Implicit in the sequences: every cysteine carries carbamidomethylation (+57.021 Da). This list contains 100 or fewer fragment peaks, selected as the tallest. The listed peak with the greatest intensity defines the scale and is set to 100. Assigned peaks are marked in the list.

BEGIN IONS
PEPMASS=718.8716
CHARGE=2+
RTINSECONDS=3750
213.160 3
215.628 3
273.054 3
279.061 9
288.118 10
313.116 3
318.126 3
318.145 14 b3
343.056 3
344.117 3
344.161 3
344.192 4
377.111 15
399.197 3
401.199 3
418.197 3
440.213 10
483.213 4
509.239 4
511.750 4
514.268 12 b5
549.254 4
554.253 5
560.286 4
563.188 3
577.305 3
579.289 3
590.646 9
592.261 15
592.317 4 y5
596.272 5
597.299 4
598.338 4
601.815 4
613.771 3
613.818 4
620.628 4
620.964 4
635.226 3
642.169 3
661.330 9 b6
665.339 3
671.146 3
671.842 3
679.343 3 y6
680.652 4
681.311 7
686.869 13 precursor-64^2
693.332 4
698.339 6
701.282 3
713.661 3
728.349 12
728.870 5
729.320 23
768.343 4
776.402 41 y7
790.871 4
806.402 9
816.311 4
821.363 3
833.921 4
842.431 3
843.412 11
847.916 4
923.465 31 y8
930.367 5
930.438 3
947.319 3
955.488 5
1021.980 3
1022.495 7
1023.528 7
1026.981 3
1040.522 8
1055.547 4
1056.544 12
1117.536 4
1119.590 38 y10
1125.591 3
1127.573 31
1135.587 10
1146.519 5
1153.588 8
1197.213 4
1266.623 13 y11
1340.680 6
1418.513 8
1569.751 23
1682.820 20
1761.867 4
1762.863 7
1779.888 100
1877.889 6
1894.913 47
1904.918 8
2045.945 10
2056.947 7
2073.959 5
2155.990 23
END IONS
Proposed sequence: LGM[+15.9949]PVFPSAAQFR (prob. 0.99)
Monoisotopic mass: 1435.7282 Da | Error: +0.3 ppm | Matched intensity: 20% | Bonds covered: 6 of 12 | Source protein: Alpha-L-iduronidase (IDUA, A0AAA9TNQ4)

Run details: Species of origin: Bos taurus. For digestion, trypsin was used. These spectra were measured on timsTOF Pro.